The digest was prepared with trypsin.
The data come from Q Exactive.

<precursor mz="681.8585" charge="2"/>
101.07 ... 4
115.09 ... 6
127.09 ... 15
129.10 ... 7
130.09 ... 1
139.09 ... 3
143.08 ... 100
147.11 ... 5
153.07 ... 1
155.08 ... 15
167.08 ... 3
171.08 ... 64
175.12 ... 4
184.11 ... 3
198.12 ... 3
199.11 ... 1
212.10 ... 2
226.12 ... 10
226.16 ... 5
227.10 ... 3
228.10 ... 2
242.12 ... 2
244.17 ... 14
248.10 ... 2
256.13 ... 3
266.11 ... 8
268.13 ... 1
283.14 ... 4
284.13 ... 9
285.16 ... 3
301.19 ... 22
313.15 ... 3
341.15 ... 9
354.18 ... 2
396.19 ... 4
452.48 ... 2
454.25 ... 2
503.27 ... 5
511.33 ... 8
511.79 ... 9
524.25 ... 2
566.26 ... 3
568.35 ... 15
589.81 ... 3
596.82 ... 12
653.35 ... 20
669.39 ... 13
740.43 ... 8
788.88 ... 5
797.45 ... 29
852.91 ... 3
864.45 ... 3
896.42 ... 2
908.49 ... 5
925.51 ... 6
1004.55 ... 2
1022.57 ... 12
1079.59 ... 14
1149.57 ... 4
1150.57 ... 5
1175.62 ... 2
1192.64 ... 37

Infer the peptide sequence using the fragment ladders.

At charge 2+, a precursor m/z of 681.8585 gives a neutral mass of 1361.702 Da.

The y ions, taken from the C-terminus, build up from water plus a proton (19.018):
y1 147.11: +128.09 = K
y2 244.17: +97.06 = P
y3 301.19: +57.02 = G
y5 511.33: +210.14 = a gap that fits L/I + P (order open)
y6 568.35: +57.02 = G
y7 669.39: +101.04 = T
y8 740.43: +71.04 = A
y9 797.45: +57.02 = G
y10 925.51: +128.06 = Q
y11 1022.57: +97.06 = P
y12 1079.59: +57.02 = G
y13 1192.64: +113.05 = P(+15.99)
Gap from the last y ion to MH+: 170.07 = residues left unassigned

b ions, from the N-terminus, starting at a proton (1.007):
b? 171.08: +170.07 = residues left unassigned
b? 284.13: +113.05 = P(+15.99)
b? 341.15: +57.02 = G
b? 566.26: +225.11 = a gap that fits P + Q (order open)

These steps get as far as [gap 170.07]P[Oxidation]GPQGATG[gap 210.14]GPK, leaving the gaps open.

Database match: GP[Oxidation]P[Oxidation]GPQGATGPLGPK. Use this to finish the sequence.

GP[Oxidation] accounts for the 170.07 gap (calc. 170.069).
PL accounts for the 210.14 gap (calc. 210.137).
The peptide's calculated mass is 1361.694 Da.

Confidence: 90%
What each peak is:
- 101.07: Q immonium
- 127.09: int GP-CO
- 129.10: y1-H2O
- 130.09: y1-NH3
- 143.08: a2
- 147.11: y1
- 153.07: b2-H2O
- 155.08: int GP
- 171.08: b2
- 198.12: int PQ-CO
- 199.11: int P[Oxidation]P[Oxidation]-CO
- 226.12: int PQ
- 226.16: y2-H2O
- 227.10: int P[Oxidation]P[Oxidation]
- 244.17: y2
- 256.13: a3
- 266.11: b3-H2O
- 268.13: int P[Oxidation]GP
- 283.14: int GPQ
- 284.13: b3
- 301.19: y3
- 313.15: a4
- 341.15: b4
- 354.18: int PQGA
- 396.19: int P[Oxidation]GPQ
- 454.25: y10-H2O++
- 503.27: y11-NH3++
- 511.33: y5
- 511.79: y11++
- 524.25: int P[Oxidation]GPQGA
- 566.26: b6
- 568.35: y6
- 596.82: y13++
- 653.35: y14++
- 669.39: y7
- 740.43: y8
- 797.45: y9
- 908.49: y10-NH3
- 925.51: y10
- 1004.55: y11-H2O
- 1022.57: y11
- 1079.59: y12
- 1175.62: y13-NH3
- 1192.64: y13